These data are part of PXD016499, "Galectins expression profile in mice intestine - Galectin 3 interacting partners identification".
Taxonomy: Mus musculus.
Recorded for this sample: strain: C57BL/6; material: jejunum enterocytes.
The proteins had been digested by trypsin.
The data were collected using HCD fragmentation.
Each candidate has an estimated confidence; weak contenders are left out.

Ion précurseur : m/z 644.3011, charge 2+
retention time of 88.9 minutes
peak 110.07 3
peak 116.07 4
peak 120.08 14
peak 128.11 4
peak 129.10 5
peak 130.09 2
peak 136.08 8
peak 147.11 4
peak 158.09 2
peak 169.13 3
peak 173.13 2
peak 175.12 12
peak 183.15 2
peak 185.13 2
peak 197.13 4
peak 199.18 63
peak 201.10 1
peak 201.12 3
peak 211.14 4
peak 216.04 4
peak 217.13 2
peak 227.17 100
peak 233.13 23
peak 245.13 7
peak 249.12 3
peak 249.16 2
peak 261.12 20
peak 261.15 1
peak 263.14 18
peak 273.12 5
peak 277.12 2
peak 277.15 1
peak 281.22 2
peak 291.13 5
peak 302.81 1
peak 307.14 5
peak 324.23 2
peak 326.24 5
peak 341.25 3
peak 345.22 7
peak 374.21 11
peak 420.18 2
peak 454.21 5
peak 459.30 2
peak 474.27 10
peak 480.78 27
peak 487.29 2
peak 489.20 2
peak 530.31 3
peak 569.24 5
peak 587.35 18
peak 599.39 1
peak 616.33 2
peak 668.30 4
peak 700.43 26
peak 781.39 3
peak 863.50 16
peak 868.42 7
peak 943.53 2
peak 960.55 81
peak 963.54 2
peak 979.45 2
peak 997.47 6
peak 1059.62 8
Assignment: [Acetyl]-TFESLVDFC[Carbamidomethyl]K
Confidence: 75%
Fragment matches:
ion	m/z
a1	116.07
Imm-F	120.08
y1-H2O	129.10
y1-NH3	130.09
y1	147.11
a2	263.14
b2-H2O	273.12
b2	291.13
y2	307.14
b3	420.18
y3	454.21
b4-H2O	489.20
y4	569.24
y5	668.30
y6	781.39
y7	868.42
y8-H2O	979.45
y8	997.47